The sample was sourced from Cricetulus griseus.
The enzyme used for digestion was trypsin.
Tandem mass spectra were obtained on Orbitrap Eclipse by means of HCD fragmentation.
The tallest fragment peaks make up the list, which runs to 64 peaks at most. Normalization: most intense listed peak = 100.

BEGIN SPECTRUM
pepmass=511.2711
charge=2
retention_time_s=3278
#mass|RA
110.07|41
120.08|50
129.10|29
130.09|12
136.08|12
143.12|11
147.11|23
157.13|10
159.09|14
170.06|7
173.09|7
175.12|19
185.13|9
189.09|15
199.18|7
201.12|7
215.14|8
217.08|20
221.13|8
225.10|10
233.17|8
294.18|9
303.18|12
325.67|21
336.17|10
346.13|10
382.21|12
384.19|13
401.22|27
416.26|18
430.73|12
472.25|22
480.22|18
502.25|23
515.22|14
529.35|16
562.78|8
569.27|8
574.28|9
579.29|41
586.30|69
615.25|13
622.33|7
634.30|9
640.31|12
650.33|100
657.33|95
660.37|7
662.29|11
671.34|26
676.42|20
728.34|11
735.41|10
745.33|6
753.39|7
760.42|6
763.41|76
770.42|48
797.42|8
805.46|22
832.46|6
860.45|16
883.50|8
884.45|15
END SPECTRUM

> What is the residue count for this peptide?
A total of 9 residues.

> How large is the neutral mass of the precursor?
1020.528 Da, the result of (m/z minus 1.00728) times 2.

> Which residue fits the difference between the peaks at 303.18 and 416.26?
The gap is 113.08, which matches leucine or isoleucine (L/I), residue mass 113.08.

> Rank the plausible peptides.
  SEEFLIAGR (prob. 0.99)

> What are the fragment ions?
120.08 [imm. F], 175.12 [y1], 189.09 [a2], 217.08 [b2], 303.18 [y3], 346.13 [b3], 416.26 [y4], 529.35 [y5], 676.42 [y6], 805.46 [y7]
Looks chimeric with: HADVGVALLANAPER (3+), giving 401.22 [y3], 472.25 [y4], 480.22 [b5], 579.29 [b6], 586.30 [y5], 650.33 [b7], 657.33 [y6], 763.41 [b8], 770.42 [y7], 883.50 [y8]